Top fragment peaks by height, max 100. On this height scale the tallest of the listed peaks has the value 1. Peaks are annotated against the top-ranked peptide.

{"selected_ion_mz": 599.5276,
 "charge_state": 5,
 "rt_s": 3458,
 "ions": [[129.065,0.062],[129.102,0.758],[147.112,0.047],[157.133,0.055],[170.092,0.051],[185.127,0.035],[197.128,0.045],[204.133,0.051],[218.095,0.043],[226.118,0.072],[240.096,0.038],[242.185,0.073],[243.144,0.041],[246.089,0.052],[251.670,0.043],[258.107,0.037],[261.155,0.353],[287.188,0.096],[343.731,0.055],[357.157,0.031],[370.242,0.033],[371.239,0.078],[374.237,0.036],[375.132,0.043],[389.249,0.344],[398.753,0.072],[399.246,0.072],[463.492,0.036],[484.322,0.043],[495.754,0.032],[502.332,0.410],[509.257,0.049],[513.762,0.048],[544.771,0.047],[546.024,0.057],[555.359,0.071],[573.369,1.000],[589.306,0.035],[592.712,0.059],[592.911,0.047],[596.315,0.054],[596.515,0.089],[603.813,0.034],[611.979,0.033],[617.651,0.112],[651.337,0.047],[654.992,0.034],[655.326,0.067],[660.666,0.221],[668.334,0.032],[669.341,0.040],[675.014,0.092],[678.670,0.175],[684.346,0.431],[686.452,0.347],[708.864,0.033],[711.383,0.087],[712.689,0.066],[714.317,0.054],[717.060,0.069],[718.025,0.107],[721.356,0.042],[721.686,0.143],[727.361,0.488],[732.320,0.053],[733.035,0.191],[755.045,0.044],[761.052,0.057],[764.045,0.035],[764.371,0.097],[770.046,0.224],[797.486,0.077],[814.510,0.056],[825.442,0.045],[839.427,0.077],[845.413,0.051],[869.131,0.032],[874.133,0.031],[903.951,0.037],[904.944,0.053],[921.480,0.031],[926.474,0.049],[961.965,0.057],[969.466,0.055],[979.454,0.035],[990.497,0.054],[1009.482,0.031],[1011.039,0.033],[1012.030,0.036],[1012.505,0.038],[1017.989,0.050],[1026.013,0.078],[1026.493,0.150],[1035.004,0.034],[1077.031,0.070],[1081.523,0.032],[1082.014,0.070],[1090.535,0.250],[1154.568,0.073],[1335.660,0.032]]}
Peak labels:
m/z 147.112: y1 +K
m/z 204.133: y2 +G
m/z 261.155: y3 +G
m/z 389.249: y4 +K
m/z 502.332: y5 +L
m/z 251.670: y5(2+)
m/z 573.369: y6 +A
m/z 287.188: y6(2+)
m/z 686.452: y7 +I
m/z 343.731: y7(2+)
m/z 814.510: y8 +Q
m/z 1011.039: y18(2+)
m/z 717.060: y19(3+) +K
m/z 874.133: y23(3+)
m/z 243.144: b2 +KN
m/z 845.413: b7
m/z 544.771: b9(2+) +KD
m/z 617.651: b15(3+)
m/z 990.497: b16(2+) +E
m/z 660.666: b16(3+)
m/z 1026.013: b17(2+) +A
m/z 684.346: b17(3+)
m/z 1090.535: b18(2+) +E
m/z 727.361: b18(3+)
m/z 1154.568: b19(2+) +Q
m/z 770.046: b19(3+)
m/z 129.102: y1-H2O
m/z 371.239: y4-H2O
m/z 797.486: y8-NH3
m/z 399.246: y8-NH3(2+)
m/z 226.118: b2-NH3
m/z 357.157: b3-NH3
m/z 714.317: b6-H2O
m/z 1081.523: b18-H2O(2+)
m/z 1082.014: b18-NH3(2+)
m/z 157.133: int IA-CO
m/z 185.127: int IA
m/z 218.095: int NM-CO
m/z 240.096: int EQ-H2O
m/z 242.185: int IK
m/z 246.089: int NM
m/z 258.107: int EQ
m/z 370.242: int ALKG
m/z 375.132: int NME
Interpretation: KNMEQTIKDLQHRLDEAEQIALKGGK
Confidence: firm
Elemental formula: C127H217N39O42S
Monoisotopic mass: 2992.5764 Da
Matched intensity: 67%
Backbone bonds with an ion: 16 of 25

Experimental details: Organism of origin: Homo sapiens. Conditions of this sample: clinical group: histologically normal; time: fetal; material: heart; extract: basic reversed-phase peptide fractionation; method: basic reversed-phase fractionation, LTQ Orbitrap Elite; fraction: 29. Protease used: trypsin. MS2 fragmentation method: HCD.